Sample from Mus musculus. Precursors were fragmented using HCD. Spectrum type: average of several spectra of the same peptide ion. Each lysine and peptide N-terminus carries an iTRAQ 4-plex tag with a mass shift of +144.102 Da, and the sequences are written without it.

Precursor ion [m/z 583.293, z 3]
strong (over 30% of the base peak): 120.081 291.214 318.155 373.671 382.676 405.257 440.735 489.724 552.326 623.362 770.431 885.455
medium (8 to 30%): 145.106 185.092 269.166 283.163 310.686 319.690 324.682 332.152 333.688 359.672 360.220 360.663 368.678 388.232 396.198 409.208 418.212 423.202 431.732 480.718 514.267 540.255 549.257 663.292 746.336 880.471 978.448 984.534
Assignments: 291.214 -> y1, 405.257 -> y2, 552.326 -> y3, 623.362 -> y4, 770.431 -> y5, 885.455 -> y6, 984.534 -> y7, 663.292 -> b4, 332.152 -> b4++, 382.676 -> b5++, 978.448 -> b7, 489.724 -> b7++, 388.232 -> y2-NH3, 283.163 -> b4-H3PO4++, 746.336 -> b5-H2O, 333.688 -> b5-H3PO4++, 373.671 -> b5-H2O++, 423.202 -> b6-H2O++, 880.471 -> b7-H3PO4, 440.735 -> b7-H3PO4++, 480.718 -> b7-H2O++, 514.267 -> b8-H3PO4++, 120.081 -> immonium F, 145.106 -> tag ion
ID: IS[Phospho]THTVDFAFNK
Assignment confidence: moderate
Alternatives: IST[Phospho]HTVDFAFNK, very low
Positional isomers that this scan does not fully resolve.
From protein: Integrin beta-5 (Itgb5, O70309) | Species: Mus musculus